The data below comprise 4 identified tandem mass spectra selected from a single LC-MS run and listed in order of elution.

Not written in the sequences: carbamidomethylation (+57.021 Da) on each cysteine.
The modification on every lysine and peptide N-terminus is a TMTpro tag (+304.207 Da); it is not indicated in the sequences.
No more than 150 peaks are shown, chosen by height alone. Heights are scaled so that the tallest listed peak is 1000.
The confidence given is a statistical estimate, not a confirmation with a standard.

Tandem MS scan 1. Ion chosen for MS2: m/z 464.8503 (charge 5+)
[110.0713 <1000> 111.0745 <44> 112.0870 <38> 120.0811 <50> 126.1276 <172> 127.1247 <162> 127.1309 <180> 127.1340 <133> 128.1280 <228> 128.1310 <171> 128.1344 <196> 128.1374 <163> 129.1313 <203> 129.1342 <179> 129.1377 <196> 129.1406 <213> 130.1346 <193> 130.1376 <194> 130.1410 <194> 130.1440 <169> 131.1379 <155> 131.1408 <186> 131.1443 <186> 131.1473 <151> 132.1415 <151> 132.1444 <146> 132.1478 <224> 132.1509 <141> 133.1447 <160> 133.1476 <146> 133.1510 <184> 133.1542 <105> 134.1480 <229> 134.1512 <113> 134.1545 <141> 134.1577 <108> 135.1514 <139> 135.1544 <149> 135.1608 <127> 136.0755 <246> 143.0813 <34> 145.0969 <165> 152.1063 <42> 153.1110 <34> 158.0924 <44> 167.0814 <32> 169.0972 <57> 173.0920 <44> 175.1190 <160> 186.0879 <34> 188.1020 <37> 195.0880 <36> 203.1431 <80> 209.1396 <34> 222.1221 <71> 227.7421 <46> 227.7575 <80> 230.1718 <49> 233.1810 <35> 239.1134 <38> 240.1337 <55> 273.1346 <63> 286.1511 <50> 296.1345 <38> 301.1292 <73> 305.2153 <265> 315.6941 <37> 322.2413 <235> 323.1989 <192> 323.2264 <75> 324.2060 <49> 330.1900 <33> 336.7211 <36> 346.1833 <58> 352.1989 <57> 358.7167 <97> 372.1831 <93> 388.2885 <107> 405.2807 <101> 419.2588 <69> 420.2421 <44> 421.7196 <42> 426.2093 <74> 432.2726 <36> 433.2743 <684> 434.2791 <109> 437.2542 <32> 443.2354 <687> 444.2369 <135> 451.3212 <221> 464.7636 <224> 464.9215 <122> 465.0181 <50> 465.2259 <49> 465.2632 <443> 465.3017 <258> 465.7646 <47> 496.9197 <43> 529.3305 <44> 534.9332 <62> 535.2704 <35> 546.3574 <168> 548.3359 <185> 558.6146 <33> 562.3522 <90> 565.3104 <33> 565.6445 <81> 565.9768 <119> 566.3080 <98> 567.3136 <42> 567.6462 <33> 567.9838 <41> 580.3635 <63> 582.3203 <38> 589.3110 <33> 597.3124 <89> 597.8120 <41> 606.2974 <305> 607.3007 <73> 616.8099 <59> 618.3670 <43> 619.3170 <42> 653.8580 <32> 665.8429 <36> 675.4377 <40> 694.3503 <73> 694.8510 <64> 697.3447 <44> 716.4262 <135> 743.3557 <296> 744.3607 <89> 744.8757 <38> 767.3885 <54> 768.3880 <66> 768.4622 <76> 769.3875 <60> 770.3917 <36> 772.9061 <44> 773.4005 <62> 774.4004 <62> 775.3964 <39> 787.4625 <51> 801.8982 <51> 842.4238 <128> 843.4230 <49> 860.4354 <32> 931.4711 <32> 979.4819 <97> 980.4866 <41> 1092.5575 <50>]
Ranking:
- QLTANTGHTIHVHYPGNR: 0.99
Precursor mass error: -0.3 ppm | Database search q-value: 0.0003 | Precursor neutral mass: 2319.215 Da
Matched peaks:
175.1190	y1+
346.1833	y3+
443.2354	y4+
222.1221	y4++
606.2974	y5+
743.3557	y6+
372.1831	y6++
842.4238	y7+
421.7196	y7++
979.4819	y8+
1092.5575	y9+
597.3124	y10++
665.8429	y11++
694.3503	y12++
744.8757	y13++
496.9197	y13+++
801.8982	y14++
534.9332	y14+++
558.6146	y15+++
433.2743	b1+
546.3574	b2+
158.0924	y1-NH3+
426.2093	y4-NH3+
529.3305	b2-NH3+
405.2807	a1+
145.0969	int(TA-CO)
173.0920	int(TA)
186.0879	int(AN)
195.0880	int(GH)
239.1134	int(HT)
273.1346	int(HY-CO)
296.1345	int(TGH)
301.1292	int(HY)
352.1989	int(HTI)
110.0713	imm. H
112.0870	imm. R-NH3
136.0755	imm. Y
305.2153	whole tag
126.1276	tag reporter
127.1247	tag reporter
127.1309	tag reporter
127.1340	tag reporter
128.1280	tag reporter
128.1310	tag reporter
128.1344	tag reporter
128.1374	tag reporter
129.1313	tag reporter
129.1342	tag reporter
129.1377	tag reporter
129.1406	tag reporter
130.1346	tag reporter
130.1376	tag reporter
130.1410	tag reporter
130.1440	tag reporter
131.1379	tag reporter
131.1408	tag reporter
131.1443	tag reporter
131.1473	tag reporter
132.1415	tag reporter
132.1444	tag reporter
132.1478	tag reporter
132.1509	tag reporter
133.1447	tag reporter
133.1476	tag reporter
133.1510	tag reporter
133.1542	tag reporter
134.1480	tag reporter
134.1512	tag reporter
134.1545	tag reporter
134.1577	tag reporter
135.1514	tag reporter
135.1544	tag reporter
135.1608	tag reporter
111.0745	imm. H 13C
434.2791	b1+ 13C
444.2369	y4+ 13C
535.2704	y14+++ 13C
597.8120	y10++ 13C
607.3007	y5+ 13C
694.8510	y12++ 13C
744.3607	y6+ 13C
843.4230	y7+ 13C
980.4866	y8+ 13C

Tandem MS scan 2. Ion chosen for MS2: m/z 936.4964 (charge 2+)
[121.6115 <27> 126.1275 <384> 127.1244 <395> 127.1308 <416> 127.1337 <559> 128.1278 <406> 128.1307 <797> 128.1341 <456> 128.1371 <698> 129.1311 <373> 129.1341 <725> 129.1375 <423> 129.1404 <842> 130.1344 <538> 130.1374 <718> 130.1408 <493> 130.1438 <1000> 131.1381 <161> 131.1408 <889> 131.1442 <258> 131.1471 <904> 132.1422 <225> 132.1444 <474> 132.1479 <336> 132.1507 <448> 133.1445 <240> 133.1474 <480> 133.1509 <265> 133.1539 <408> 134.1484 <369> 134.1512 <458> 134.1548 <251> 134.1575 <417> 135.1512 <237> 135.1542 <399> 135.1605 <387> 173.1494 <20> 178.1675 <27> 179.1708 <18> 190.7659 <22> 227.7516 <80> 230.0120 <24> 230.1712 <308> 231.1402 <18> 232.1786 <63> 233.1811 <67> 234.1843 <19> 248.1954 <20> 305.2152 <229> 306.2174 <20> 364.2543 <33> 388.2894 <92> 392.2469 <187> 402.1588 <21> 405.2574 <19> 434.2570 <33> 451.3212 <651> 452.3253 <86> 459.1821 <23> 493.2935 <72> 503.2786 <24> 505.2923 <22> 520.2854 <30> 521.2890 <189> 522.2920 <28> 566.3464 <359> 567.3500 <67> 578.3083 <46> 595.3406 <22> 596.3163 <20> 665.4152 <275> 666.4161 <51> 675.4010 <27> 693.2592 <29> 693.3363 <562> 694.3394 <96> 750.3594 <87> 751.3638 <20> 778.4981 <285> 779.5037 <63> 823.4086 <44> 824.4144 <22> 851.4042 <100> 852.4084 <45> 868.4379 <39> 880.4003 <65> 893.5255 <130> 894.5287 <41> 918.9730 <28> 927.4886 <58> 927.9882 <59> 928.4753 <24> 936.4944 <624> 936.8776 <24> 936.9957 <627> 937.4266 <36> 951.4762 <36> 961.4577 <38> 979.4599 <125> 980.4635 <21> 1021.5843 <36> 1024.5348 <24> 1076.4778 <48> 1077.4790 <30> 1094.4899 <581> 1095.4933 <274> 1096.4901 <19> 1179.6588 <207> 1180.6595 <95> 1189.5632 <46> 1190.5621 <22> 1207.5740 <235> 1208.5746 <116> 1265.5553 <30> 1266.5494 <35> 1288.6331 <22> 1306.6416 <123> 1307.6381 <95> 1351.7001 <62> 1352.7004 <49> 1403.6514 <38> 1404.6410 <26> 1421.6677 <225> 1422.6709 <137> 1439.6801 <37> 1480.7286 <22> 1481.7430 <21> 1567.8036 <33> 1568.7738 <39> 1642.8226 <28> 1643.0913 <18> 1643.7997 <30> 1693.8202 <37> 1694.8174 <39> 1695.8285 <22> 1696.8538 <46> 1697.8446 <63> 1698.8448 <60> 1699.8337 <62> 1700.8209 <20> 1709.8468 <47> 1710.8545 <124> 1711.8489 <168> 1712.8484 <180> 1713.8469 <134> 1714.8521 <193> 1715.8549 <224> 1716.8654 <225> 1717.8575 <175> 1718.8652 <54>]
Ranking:
- SEGDGTQDIVDK: 0.99
Precursor mass error: +0.7 ppm | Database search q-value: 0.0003 | Precursor neutral mass: 1870.978 Da
Matched peaks:
451.3212	y1+
566.3464	y2+
665.4152	y3+
778.4981	y4+
893.5255	y5+
1021.5843	y6+
1179.6588	y8+
1351.7001	y10+
392.2469	b1+
521.2890	b2+
578.3083	b3+
693.3363	b4+
750.3594	b5+
851.4042	b6+
979.4599	b7+
1094.4899	b8+
1207.5740	b9+
1306.6416	b10+
1421.6677	b11+
503.2786	b2-H2O+
961.4577	b7-H2O+
1076.4778	b8-H2O+
1189.5632	b9-H2O+
1288.6331	b10-H2O+
1403.6514	b11-H2O+
364.2543	a1+
493.2935	a2+
823.4086	a6+
927.4886	prec-H2O++
936.4944	prec++
402.1588	int(DGTQ)
305.2152	whole tag
126.1275	tag reporter
127.1244	tag reporter
127.1308	tag reporter
127.1337	tag reporter
128.1278	tag reporter
128.1307	tag reporter
128.1341	tag reporter
128.1371	tag reporter
129.1311	tag reporter
129.1341	tag reporter
129.1375	tag reporter
129.1404	tag reporter
130.1344	tag reporter
130.1374	tag reporter
130.1408	tag reporter
130.1438	tag reporter
131.1381	tag reporter
131.1408	tag reporter
131.1442	tag reporter
131.1471	tag reporter
132.1422	tag reporter
132.1444	tag reporter
132.1479	tag reporter
132.1507	tag reporter
133.1445	tag reporter
133.1474	tag reporter
133.1509	tag reporter
133.1539	tag reporter
134.1484	tag reporter
134.1512	tag reporter
134.1548	tag reporter
134.1575	tag reporter
135.1512	tag reporter
135.1542	tag reporter
135.1605	tag reporter
306.2174	whole tag 13C
452.3253	y1+ 13C
522.2920	b2+ 13C
567.3500	y2+ 13C
666.4161	y3+ 13C
694.3394	b4+ 13C
751.3638	b5+ 13C
779.5037	y4+ 13C
824.4144	a6+ 13C
852.4084	b6+ 13C
894.5287	y5+ 13C
927.9882	prec-H2O++ 13C
936.9957	prec++ 13C
980.4635	b7+ 13C
1077.4790	b8-H2O+ 13C
1095.4933	b8+ 13C
1096.4901	b8+ 13C2
1180.6595	y8+ 13C
1190.5621	b9-H2O+ 13C
1208.5746	b9+ 13C
1307.6381	b10+ 13C
1352.7004	y10+ 13C
1422.6709	b11+ 13C

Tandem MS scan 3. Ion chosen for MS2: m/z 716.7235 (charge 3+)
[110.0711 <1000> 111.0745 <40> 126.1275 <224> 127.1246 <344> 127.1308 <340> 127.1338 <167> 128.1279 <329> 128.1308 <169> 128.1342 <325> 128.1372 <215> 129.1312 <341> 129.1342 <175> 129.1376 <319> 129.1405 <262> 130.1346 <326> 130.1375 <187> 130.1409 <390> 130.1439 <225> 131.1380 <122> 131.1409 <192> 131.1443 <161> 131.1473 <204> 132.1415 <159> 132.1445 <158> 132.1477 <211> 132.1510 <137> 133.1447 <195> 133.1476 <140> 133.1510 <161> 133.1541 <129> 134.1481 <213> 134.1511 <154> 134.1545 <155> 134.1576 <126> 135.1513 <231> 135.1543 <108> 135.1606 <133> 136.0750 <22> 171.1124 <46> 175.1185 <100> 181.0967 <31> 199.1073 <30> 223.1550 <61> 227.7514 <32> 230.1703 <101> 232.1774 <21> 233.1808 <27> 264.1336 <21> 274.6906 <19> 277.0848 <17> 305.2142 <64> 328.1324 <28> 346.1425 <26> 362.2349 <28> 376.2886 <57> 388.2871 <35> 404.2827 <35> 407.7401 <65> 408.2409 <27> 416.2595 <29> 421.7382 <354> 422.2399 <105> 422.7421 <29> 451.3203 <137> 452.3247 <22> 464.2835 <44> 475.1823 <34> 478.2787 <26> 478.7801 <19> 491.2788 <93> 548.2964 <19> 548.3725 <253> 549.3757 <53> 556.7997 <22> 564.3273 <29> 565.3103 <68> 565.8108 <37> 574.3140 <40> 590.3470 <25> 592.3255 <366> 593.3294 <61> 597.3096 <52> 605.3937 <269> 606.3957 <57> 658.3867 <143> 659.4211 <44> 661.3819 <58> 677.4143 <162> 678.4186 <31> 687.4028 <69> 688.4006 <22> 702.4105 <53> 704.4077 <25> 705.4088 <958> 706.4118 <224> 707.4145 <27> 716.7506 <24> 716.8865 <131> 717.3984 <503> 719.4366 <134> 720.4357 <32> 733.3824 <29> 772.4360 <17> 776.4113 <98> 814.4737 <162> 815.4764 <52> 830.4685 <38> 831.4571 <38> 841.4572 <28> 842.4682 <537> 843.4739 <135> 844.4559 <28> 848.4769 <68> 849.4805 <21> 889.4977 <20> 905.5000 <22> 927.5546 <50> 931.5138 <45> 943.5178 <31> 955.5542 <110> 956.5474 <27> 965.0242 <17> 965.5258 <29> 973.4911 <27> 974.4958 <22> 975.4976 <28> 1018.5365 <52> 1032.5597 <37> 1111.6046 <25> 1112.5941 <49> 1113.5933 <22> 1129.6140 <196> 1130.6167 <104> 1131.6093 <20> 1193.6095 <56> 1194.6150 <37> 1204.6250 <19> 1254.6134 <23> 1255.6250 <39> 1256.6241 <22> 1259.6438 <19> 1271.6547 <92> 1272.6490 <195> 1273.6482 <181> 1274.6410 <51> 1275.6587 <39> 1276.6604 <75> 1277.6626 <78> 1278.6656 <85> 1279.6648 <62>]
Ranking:
- GETIHIPTM(+15.99)ENGPK: 0.99
Precursor mass error: -2.6 ppm | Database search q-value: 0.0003 | Precursor neutral mass: 2147.149 Da
Matched peaks:
451.3203	y1+
548.3725	y2+
274.6906	y2++
605.3937	y3+
719.4366	y4+
848.4769	y5+
1193.6095	y8+
597.3096	y8++
362.2349	b1+
491.2788	b2+
592.3255	b3+
705.4088	b4+
842.4682	b5+
421.7382	b5++
955.5542	b6+
478.2787	b6++
702.4105	y4-NH3+
830.4685	y5-H2O+
831.4571	y5-NH3+
931.5138	y6-CH4SO+
1032.5597	y7-CH4SO+
1129.6140	y8-CH4SO+
565.3103	y8-CH4SO++
574.3140	b3-H2O+
687.4028	b4-H2O+
564.3273	a3+
677.4143	a4+
814.4737	a5+
927.5546	a6+
171.1124	int(PT-CO)
181.0967	int(PT-H2O)
199.1073	int(PT)
277.0848	int(M(+15.99)E)
328.1324	int(PTM(+15.99)-H2O)
346.1425	int(PTM(+15.99))
475.1823	int(PTM(+15.99)E)
110.0711	imm. H
305.2142	whole tag
126.1275	tag reporter
127.1246	tag reporter
127.1308	tag reporter
127.1338	tag reporter
128.1279	tag reporter
128.1308	tag reporter
128.1342	tag reporter
128.1372	tag reporter
129.1312	tag reporter
129.1342	tag reporter
129.1376	tag reporter
129.1405	tag reporter
130.1346	tag reporter
130.1375	tag reporter
130.1409	tag reporter
130.1439	tag reporter
131.1380	tag reporter
131.1409	tag reporter
131.1443	tag reporter
131.1473	tag reporter
132.1415	tag reporter
132.1445	tag reporter
132.1477	tag reporter
132.1510	tag reporter
133.1447	tag reporter
133.1476	tag reporter
133.1510	tag reporter
133.1541	tag reporter
134.1481	tag reporter
134.1511	tag reporter
134.1545	tag reporter
134.1576	tag reporter
135.1513	tag reporter
135.1543	tag reporter
135.1606	tag reporter
111.0745	imm. H 13C
422.2399	b5++ 13C
422.7421	b5++ 13C2
452.3247	y1+ 13C
478.7801	b6++ 13C
549.3757	y2+ 13C
565.8108	y8-CH4SO++ 13C
593.3294	b3+ 13C
606.3957	y3+ 13C
678.4186	a4+ 13C
688.4006	b4-H2O+ 13C
706.4118	b4+ 13C
707.4145	b4+ 13C2
720.4357	y4+ 13C
815.4764	a5+ 13C
843.4739	b5+ 13C
849.4805	y5+ 13C
1130.6167	y8-CH4SO+ 13C
1194.6150	y8+ 13C

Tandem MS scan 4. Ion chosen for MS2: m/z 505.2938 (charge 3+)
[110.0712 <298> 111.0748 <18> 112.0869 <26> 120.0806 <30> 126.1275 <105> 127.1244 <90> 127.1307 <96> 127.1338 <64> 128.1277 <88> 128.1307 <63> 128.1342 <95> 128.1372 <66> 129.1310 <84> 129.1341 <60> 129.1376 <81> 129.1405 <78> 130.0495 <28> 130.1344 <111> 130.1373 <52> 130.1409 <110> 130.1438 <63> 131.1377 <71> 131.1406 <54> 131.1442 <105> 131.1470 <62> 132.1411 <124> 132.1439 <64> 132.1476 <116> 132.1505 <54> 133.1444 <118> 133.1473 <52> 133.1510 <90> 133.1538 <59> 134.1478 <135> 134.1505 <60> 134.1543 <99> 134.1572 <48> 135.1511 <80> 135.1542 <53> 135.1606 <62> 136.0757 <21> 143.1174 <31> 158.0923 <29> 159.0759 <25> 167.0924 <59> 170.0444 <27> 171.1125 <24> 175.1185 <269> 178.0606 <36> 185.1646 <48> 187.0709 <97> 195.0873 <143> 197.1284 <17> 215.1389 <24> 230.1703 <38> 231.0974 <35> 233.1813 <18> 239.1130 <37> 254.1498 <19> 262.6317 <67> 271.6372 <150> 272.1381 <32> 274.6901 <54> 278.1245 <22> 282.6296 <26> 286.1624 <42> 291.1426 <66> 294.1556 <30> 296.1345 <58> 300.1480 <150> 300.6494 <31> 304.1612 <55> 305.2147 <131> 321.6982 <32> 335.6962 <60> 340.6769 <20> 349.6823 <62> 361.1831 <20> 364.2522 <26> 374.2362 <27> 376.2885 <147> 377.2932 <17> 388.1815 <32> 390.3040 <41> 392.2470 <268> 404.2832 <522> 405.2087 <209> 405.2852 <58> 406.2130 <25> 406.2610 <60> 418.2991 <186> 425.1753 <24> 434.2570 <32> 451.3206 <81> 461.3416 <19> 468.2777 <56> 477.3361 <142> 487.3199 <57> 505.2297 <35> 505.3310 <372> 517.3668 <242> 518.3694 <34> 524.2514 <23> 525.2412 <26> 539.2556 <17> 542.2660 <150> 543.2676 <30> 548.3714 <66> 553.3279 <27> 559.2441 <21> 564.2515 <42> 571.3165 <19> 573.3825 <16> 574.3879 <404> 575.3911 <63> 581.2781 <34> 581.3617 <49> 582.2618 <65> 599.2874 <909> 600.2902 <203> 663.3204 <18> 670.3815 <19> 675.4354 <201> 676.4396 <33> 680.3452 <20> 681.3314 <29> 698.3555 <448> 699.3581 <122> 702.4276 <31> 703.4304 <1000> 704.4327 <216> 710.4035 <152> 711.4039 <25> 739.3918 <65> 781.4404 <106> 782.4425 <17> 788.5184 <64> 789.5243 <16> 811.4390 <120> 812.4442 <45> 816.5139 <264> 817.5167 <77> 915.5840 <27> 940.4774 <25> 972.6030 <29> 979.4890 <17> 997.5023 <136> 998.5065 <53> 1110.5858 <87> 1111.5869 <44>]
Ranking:
- VIGELVGHTER: 0.99
Precursor mass error: +0.7 ppm | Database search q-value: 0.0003 | Precursor neutral mass: 1512.860 Da
Matched peaks:
175.1185	y1+
304.1612	y2+
405.2087	y3+
542.2660	y4+
271.6372	y4++
599.2874	y5+
300.1480	y5++
698.3555	y6+
349.6823	y6++
811.4390	y7+
940.4774	y8+
997.5023	y9+
1110.5858	y10+
404.2832	b1+
517.3668	b2+
574.3879	b3+
703.4304	b4+
816.5139	b5+
915.5840	b6+
972.6030	b7+
670.3815	b10++
158.0923	y1-NH3+
388.1815	y3-NH3+
524.2514	y4-H2O+
525.2412	y4-NH3+
262.6317	y4-H2O++
581.2781	y5-H2O+
582.2618	y5-NH3+
291.1426	y5-H2O++
680.3452	y6-H2O+
681.3314	y6-NH3+
340.6769	y6-H2O++
979.4890	y9-H2O+
376.2885	a1+
675.4354	a4+
788.5184	a5+
143.1174	int(IG-CO)
159.0759	int(GE-CO)
167.0924	int(GH-CO)
171.1125	int(IG)
187.0709	int(GE)
195.0873	int(GH)
231.0974	int(TE)
239.1130	int(HT)
278.1245	int(GHT-H2O)
294.1556	int(VGH)
296.1345	int(GHT)
425.1753	int(GHTE)
110.0712	imm. H
112.0869	imm. R-NH3
305.2147	whole tag
126.1275	tag reporter
127.1244	tag reporter
127.1307	tag reporter
127.1338	tag reporter
128.1277	tag reporter
128.1307	tag reporter
128.1342	tag reporter
128.1372	tag reporter
129.1310	tag reporter
129.1341	tag reporter
129.1376	tag reporter
129.1405	tag reporter
130.1344	tag reporter
130.1373	tag reporter
130.1409	tag reporter
130.1438	tag reporter
131.1377	tag reporter
131.1406	tag reporter
131.1442	tag reporter
131.1470	tag reporter
132.1411	tag reporter
132.1439	tag reporter
132.1476	tag reporter
132.1505	tag reporter
133.1444	tag reporter
133.1473	tag reporter
133.1510	tag reporter
133.1538	tag reporter
134.1478	tag reporter
134.1505	tag reporter
134.1543	tag reporter
134.1572	tag reporter
135.1511	tag reporter
135.1542	tag reporter
135.1606	tag reporter
111.0748	imm. H 13C
272.1381	y4++ 13C
300.6494	y5++ 13C
377.2932	a1+ 13C
405.2852	b1+ 13C
406.2130	y3+ 13C
518.3694	b2+ 13C
543.2676	y4+ 13C
575.3911	b3+ 13C
600.2902	y5+ 13C
676.4396	a4+ 13C
699.3581	y6+ 13C
704.4327	b4+ 13C
789.5243	a5+ 13C
812.4442	y7+ 13C
817.5167	b5+ 13C
998.5065	y9+ 13C
1111.5869	y10+ 13C

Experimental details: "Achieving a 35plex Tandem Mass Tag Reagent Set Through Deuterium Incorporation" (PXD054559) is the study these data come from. Origin (species): Homo sapiens. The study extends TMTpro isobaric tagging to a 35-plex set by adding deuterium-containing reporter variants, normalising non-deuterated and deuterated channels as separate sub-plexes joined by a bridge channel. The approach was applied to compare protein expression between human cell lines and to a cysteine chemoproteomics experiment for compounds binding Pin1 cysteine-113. Cell lysis in 8 M urea/EPPS, reduction (TCEP), alkylation (iodoacetamide), chloroform-methanol precipitation, Lys-C/trypsin digestion, TMTpro/TMTproD labelling with bridge channel, pooling, Sep-Pak desalting; Orbitrap Exploris 480 / Eclipse LC-MS/MS. Sample details: material: cells. The protein sample was treated with trypsin for digestion. Fragmentation used: HCD.